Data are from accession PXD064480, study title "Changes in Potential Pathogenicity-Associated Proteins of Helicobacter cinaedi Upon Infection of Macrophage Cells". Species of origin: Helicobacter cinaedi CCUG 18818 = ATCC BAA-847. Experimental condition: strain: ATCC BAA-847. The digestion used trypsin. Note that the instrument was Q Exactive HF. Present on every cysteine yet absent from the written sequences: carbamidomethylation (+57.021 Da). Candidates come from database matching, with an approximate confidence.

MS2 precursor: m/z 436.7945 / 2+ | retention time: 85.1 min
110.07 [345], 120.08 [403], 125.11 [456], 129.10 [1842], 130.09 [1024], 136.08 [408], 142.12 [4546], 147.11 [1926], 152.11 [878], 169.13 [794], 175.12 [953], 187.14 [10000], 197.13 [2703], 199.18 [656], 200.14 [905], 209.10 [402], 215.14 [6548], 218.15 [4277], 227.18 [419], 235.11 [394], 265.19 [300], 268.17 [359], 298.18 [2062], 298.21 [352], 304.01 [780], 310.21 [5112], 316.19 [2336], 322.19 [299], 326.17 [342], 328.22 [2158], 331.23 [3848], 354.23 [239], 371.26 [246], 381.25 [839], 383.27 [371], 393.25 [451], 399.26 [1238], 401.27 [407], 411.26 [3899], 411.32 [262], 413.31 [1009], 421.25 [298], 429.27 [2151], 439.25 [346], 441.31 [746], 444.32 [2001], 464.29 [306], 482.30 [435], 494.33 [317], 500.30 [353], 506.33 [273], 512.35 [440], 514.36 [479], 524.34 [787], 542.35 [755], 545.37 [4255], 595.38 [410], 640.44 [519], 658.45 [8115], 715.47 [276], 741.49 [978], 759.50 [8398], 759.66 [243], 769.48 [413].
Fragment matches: 129.10 -> y_1-H2O; 130.09 -> y_1-NH3; 147.11 -> y_1; 187.14 -> a_2; 197.13 -> b_2-H2O; 199.18 -> internal LI-CO; 200.14 -> y_2-H2O; 215.14 -> b_2; 218.15 -> y_2; 227.18 -> internal LI; 298.18 -> internal TLT-H2O; 298.21 -> internal LIA; 310.21 -> b_3-H2O; 316.19 -> internal TLT; 328.22 -> b_3; 331.23 -> y_3; 399.26 -> internal TLIA; 401.27 -> a_4; 411.26 -> b_4-H2O; 429.27 -> b_4; 441.31 -> internal LTLI; 444.32 -> y_4; 514.36 -> a_5; 524.34 -> b_5-H2O; 542.35 -> b_5; 545.37 -> y_5; 640.44 -> y_6-H2O; 658.45 -> y_6; 741.49 -> y_7-H2O; 759.50 -> y_7
Peptide candidates:
1. ITLTLIAK, probability 99%
Elemental formula: C41H77N9O11
Precursor mass error: +0.2 ppm
Matched intensity: 81%
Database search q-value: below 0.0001
Measured neutral mass: 871.574 Da
Order taken from the database: none